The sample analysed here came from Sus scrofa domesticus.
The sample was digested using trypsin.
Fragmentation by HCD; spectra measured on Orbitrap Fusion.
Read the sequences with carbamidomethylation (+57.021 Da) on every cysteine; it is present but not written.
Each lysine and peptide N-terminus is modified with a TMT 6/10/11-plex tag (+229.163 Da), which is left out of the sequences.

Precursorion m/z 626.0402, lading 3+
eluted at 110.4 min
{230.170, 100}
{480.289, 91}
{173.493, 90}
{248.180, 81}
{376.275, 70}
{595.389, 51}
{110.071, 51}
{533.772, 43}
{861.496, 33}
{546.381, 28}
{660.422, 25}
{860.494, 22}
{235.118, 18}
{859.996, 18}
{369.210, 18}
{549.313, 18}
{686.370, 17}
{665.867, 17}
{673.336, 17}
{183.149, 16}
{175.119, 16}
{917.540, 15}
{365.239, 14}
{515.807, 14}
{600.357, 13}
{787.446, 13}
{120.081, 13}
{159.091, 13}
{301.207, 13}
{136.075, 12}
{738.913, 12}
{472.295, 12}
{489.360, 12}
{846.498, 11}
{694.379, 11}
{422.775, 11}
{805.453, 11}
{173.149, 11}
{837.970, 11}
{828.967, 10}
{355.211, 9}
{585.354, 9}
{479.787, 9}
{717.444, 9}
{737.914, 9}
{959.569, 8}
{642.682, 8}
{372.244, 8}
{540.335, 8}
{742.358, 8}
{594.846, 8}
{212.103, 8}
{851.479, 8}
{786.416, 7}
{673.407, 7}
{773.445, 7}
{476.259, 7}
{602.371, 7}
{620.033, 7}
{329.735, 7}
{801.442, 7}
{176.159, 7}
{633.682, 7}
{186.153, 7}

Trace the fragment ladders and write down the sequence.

Given a precursor m/z of 626.0402 and a charge of 3+, the neutral mass equals 1875.099 Da.

y series | from C-terminus | start H2O + H+ (19.018):
y1 376.275: +357.257 = K(+229.16)
y2 489.360: +113.085 = L/I
y3 546.381: +57.021 = G
y4 660.422: +114.041 = N
y5 846.498: +186.076 = W
y6 917.540: +71.042 = A
Last y ion to MH+: 958.57 = a gap (residues unknown)

In the b series, reading runs from the N-terminus and begins at a proton (1.007):
b1 301.207: +300.200 = A with the terminal +229.16
b 959.569: +658.362 = a gap (residues unknown)

The steps fix A[658.362]AWNGLK, where a mass stands for residues that they leave open. Each L may be isoleucine.

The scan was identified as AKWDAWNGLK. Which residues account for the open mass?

K[+229.1629]WD accounts for the 658.362 gap (calc. 658.364).
Peptide mass: 1875.098 Da (calculated).

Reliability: 99%
Marked peaks:
imm. W	159.091
tag ion	230.170
b1+	301.207
b2++	329.735
y1+	376.275
b3++	422.775
b4++	480.289
y2+	489.360
b5++	515.807
y3+	546.381
precursor-H2O+++	620.033
y4+	660.422
b7++	665.867
b8++	694.379
y5+	846.498
y6+	917.540
b4+	959.569